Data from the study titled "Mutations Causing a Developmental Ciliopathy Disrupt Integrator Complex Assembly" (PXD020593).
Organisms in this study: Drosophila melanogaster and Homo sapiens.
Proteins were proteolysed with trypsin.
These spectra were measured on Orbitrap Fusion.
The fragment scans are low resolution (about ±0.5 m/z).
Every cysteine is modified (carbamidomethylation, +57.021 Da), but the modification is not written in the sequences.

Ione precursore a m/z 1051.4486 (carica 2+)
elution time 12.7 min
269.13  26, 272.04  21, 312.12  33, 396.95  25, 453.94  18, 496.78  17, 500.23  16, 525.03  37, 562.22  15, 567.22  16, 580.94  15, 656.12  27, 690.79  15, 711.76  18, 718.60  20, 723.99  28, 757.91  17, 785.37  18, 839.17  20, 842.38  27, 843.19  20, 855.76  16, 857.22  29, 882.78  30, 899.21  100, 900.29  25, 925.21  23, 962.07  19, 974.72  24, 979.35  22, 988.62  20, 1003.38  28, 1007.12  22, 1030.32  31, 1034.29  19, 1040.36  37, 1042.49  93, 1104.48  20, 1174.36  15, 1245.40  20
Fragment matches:
| m/z | ion |
|---|---|
| 272.04 | y2 +PR |
| 500.23 | y6 |
| 785.37 | y11 |
| 842.38 | y12 +G |
| 899.21 | y13 +G |
| 1030.32 | y14 +M |
| 1245.40 | y16 +TN |
| 723.99 | y18++ +NS |
| 269.13 | b4 |
| 396.95 | b6 +AG |
| 453.94 | b7 +G |
| 525.03 | b8 +A |
| 656.12 | b9 +M |
| 857.22 | b11 +NS |
| 839.17 | b11-H2O |
| 312.12 | a5 or y3-NH3 |
| 1042.49 | prec-H2O++ |
| 900.29 | y13 13C |
Potential peptides:
1) PGGGAGGAMNSTNMGGGGGGGGGGGPR (0.99)
PTMs: none
Molecular formula: C79H128N32O32S2
Explained intensity: 57%
Bonds covered: 12 of 26
Neutral mass: 2100.883 Da